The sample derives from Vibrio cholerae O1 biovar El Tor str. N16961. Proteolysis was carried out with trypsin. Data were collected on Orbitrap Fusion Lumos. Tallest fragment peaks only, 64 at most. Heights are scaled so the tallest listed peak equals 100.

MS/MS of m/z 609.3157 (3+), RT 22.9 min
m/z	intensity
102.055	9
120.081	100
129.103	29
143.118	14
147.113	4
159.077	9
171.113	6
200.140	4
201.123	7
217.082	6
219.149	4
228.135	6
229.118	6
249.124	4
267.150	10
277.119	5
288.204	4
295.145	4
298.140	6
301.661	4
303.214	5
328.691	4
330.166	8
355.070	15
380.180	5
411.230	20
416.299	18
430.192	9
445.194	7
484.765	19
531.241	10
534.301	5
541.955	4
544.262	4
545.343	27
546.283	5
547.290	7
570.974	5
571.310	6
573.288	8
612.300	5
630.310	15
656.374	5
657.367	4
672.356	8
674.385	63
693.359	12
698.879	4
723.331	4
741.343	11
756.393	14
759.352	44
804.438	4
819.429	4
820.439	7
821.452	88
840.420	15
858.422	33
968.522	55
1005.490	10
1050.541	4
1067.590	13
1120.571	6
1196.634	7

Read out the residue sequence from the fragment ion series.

The 3+ precursor ion, m/z 609.3157, has neutral mass 1824.925 Da.

Here is the y series, read from the C-terminus and starting from water plus a proton (19.018):
y1 147.113: +128.095 = K
y2 303.214: +156.101 = R
y3 416.299: +113.085 = L/I
y4 545.343: +129.044 = E
y5 674.385: +129.042 = E
y6 821.452: +147.067 = F
y7 968.522: +147.070 = F
y8 1067.590: +99.068 = V
y9 1196.634: +129.044 = E
Delta (MH+ - last y): 629.30 = an unresolved gap

Start at 1.007 (a proton) and follow the b series from the N-terminus:
b(n) 430.192: +429.185 = an unresolved gap
b(n) 531.241: +101.049 = T
b(n) 630.310: +99.069 = V
b(n) 759.352: +129.042 = E
b(n) 858.422: +99.070 = V
b(n) 1005.490: +147.068 = F

Sequence with mass gaps: {429.185}TVEVFFEELRK. Leu and Ile weigh the same, so both are written L.

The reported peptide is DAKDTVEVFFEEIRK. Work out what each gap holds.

429.185: DAKD, 429.186 by calculation
Peptide mass: 1824.926 Da (calculated).

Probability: 0.99
Explained peaks: imm(E) at 102.055, imm(F) at 120.081, y1-H2O at 129.103, y1 at 147.113, a2 at 159.077, y3-NH3^2 at 200.140, TV internal at 201.123, DT internal at 217.082, VE internal at 229.118, FE-CO internal at 249.124, FF-CO internal at 267.150, FE internal at 277.119, FF internal at 295.145, b3-NH3 at 298.140, y2 at 303.214, y5-H2O^2 at 328.691, TVE internal at 330.166, b7^2 at 380.180, y6^2 at 411.230, y3 at 416.299, b4 at 430.192, DTVE internal at 445.194, y7^2 at 484.765, b5 at 531.241, y8^2 at 534.301, y4 at 545.343, y14^3 at 570.974, y14^3 M+1 at 571.310, b6-H2O at 612.300, b6 at 630.310, y5-H2O at 656.374, y5 at 674.385, y11^2 at 698.879, b7-H2O at 741.343, y12^2 at 756.393, b7 at 759.352, y13^2 at 820.439, y6 at 821.452, b14^2 at 840.420, b8 at 858.422, y7 at 968.522, b9 at 1005.490, y8 at 1067.590, y9 at 1196.634